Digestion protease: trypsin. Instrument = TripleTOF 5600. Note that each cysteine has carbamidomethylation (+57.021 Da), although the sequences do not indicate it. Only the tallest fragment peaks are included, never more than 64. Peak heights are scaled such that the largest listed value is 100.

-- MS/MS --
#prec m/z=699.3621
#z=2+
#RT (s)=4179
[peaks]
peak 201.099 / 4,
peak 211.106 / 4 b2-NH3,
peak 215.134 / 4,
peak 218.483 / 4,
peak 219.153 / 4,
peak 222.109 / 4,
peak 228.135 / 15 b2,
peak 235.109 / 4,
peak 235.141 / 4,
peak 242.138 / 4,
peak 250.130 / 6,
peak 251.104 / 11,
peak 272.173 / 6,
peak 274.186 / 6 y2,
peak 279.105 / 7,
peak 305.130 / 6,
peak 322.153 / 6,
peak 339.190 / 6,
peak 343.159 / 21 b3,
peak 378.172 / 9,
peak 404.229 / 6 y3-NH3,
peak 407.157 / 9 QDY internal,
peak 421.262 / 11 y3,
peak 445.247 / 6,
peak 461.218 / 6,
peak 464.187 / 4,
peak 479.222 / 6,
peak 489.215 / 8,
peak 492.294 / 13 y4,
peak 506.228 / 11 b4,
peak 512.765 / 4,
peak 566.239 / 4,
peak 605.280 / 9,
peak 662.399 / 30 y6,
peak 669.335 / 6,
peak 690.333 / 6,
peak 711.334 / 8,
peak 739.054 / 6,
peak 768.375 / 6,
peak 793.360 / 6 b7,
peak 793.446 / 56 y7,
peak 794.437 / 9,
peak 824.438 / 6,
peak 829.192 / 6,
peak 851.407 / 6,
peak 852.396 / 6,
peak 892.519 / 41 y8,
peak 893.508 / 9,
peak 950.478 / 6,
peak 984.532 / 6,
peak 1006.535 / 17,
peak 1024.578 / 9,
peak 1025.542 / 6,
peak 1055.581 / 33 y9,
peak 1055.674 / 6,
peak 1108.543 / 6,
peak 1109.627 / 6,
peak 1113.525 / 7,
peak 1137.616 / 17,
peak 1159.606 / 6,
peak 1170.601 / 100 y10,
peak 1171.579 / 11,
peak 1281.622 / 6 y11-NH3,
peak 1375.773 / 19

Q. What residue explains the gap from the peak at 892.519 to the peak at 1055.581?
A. The peaks are 163.062 apart, matching tyrosine (Y) with residue mass 163.063.

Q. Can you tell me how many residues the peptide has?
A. The peptide has 12 residues.

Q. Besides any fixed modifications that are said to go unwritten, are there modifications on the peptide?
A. Modifications to report: none.

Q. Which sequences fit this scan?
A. VQDYVMGIAFVR
Match confidence: firm

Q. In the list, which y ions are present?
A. y2, y3, y4, y6, y7, y8, y9 and y10.

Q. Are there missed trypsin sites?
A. There are none.